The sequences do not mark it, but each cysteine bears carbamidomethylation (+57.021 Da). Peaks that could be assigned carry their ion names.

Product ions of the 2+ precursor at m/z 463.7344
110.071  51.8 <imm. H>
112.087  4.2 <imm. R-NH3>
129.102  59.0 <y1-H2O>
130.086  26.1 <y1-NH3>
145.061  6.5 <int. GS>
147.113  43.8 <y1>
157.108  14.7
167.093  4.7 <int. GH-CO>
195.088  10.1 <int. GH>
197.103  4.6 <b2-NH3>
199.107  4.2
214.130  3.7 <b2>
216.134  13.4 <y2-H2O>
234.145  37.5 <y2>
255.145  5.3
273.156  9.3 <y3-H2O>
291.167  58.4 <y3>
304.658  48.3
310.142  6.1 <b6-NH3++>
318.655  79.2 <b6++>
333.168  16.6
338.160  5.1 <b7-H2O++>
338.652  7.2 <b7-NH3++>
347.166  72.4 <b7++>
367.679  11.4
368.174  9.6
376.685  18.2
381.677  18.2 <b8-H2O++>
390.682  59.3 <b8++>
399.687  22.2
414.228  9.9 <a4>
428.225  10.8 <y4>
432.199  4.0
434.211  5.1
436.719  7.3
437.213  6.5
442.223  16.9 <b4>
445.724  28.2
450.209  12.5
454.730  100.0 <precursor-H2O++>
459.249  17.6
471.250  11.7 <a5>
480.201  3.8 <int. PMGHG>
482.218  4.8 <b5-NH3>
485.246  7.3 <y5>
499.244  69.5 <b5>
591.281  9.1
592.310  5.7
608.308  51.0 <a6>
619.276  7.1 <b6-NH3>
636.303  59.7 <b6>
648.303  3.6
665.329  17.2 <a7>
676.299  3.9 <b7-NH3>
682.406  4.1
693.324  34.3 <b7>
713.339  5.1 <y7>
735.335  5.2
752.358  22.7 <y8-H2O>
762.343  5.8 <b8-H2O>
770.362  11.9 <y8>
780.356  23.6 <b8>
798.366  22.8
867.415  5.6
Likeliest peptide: RGPMGHGSK - 99%
Modifications: none
Monoisotopic mass: 925.4552 Da
Error: -1.0 ppm
From protein: Large ribosomal subunit protein uL3 (rplC, A0A857DEF5)
Location: 130-138
Organism: Dehalobacter restrictus

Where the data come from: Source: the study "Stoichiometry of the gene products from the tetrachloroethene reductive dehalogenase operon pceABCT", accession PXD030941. Sample: Dehalobacter restrictus. Cleavage enzyme: trypsin. Fragmentation: HCD; instrument: Orbitrap Exploris 480.